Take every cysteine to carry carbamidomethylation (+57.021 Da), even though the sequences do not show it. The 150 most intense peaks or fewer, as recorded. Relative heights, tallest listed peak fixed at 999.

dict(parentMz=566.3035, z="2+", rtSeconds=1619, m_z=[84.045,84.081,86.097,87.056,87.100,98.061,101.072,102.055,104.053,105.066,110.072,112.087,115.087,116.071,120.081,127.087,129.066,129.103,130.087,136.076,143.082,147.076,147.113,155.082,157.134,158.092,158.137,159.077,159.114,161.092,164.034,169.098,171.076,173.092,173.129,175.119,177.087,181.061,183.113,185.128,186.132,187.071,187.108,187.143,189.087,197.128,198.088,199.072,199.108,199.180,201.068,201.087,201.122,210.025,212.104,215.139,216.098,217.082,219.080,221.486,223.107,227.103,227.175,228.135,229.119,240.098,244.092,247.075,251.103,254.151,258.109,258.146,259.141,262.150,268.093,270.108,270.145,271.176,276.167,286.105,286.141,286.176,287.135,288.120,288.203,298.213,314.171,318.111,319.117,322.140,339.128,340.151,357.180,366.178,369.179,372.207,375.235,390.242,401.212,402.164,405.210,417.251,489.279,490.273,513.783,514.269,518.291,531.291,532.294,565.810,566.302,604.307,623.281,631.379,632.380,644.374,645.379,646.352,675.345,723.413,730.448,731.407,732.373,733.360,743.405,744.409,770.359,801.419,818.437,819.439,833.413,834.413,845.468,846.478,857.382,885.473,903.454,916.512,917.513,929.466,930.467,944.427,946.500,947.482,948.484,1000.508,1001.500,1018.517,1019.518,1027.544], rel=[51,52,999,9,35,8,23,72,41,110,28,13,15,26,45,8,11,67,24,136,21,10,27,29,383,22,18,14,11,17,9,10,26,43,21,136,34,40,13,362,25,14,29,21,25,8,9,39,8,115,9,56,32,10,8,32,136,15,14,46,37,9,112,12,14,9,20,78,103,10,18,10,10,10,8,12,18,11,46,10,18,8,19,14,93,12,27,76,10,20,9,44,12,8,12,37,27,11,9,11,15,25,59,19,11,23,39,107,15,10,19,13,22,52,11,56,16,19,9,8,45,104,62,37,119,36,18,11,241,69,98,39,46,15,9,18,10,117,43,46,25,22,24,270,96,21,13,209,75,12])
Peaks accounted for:
y1: 175.119
y2: 288.203
y3: 417.251
y4: 531.291
y5: 644.374
y6: 731.407
y7: 818.437
y8: 947.482
y9: 1018.517
b2: 185.128
b3: 314.171
y1-NH3: 158.092
y2-NH3: 271.176
y7-NH3^2+: 401.212
y8-H2O: 929.466
y9-H2O: 1000.508
a2: 157.134
a3: 286.176
p^2+: 566.302
int AE-CO: 173.092
int SL-CO: 173.129
int SL-H2O: 183.113
int ES-CO: 189.087
int ES-H2O: 199.072
int AE: 201.087
int SL: 201.122
int NE-CO: 216.098
int ES: 217.082
int LN: 228.135
int NE: 244.092
int AES-H2O: 270.108
int AES: 288.120
int LNE: 357.180
immonium E-H2O: 84.045
immonium L/I: 86.097
immonium N: 87.056
immonium E: 102.055
immonium R-NH3: 112.087
immonium L/I isotope: 87.100
a2 isotope: 158.137
b2 isotope: 186.132
y4 isotope: 532.294
y5 isotope: 645.379
y7 isotope: 819.439
y8-H2O isotope: 930.467
y8 isotope: 948.484
y9 isotope: 1019.518
Peptide: IAESSLNELR
Certainty: 0.99
Modified residues: none | Elemental formula: C47H82N14O18 | Calculated mass: 1130.5932 Da | Precursor mass error: -0.6 ppm | Bonds covered: 9 of 9 | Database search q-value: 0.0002 | Organism: Toxoplasma gondii | Precursor neutral mass: 1130.592 Da | Order not shown by the fragments: none

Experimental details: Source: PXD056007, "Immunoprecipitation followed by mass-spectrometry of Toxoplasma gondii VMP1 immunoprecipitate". Sample source (organism): Toxoplasma gondii RH. For digestion, trypsin was used. The instrument was Q Exactive HF, and the fragmentation method was HCD.